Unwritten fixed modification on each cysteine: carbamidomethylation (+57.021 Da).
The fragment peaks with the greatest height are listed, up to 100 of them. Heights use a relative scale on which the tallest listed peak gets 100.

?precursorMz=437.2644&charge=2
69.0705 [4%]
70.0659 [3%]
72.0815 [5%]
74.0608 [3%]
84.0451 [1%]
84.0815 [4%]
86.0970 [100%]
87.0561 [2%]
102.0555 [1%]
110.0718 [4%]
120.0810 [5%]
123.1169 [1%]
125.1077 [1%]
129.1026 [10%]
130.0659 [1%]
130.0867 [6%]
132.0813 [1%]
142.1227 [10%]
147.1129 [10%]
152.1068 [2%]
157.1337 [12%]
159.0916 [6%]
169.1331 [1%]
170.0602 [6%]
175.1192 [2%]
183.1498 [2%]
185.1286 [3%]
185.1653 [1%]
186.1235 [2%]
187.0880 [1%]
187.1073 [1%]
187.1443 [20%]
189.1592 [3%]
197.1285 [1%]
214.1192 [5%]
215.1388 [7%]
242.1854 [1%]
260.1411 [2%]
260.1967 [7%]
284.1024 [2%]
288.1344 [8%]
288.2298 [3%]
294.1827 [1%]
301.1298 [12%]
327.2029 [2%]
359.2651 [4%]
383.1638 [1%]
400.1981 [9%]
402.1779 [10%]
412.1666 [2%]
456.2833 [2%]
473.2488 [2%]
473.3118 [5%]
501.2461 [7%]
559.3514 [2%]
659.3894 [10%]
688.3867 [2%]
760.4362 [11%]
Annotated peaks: y1 +K = 147.1129, y2 +I = 260.1967, y3 +V = 359.2651, y4 +N = 473.3118, y5 +W = 659.3894, y6 +T = 760.4362, b2 +IT = 215.1388, y1-18 = 129.1026, y1-17 = 130.0867, y2-18 = 242.1854, y4-17 = 456.2833, b2-18 = 197.1285, a2 = 187.1443, int. NV-28 = 186.1235, int. NV = 214.1192, int. TW-28 = 260.1411, int. TW = 288.1344, int. WN = 301.1298, int. NVI = 327.2029, int. WNV = 400.1981, int. TWN = 402.1779, int. TWNV = 501.2461, imm. V = 72.0815, imm. T = 74.0608, imm. K-17 = 84.0815, imm. L/I = 86.0970, imm. N = 87.0561, imm. W = 159.0916
First choice: ITWNVIK
Assignment confidence: secure
Mods: none
Molecular formula: C42H68N10O10
Precursor mass error: +2.6 ppm
Bond coverage: 6 of 6
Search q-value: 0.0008
Order not shown by the fragments: none

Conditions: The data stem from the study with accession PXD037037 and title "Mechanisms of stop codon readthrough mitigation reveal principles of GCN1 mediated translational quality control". The study's record names Caenorhabditis elegans and Homo sapiens. Digestion of the proteins employed trypsin. Data were collected with HCD fragmentation on Q Exactive HF.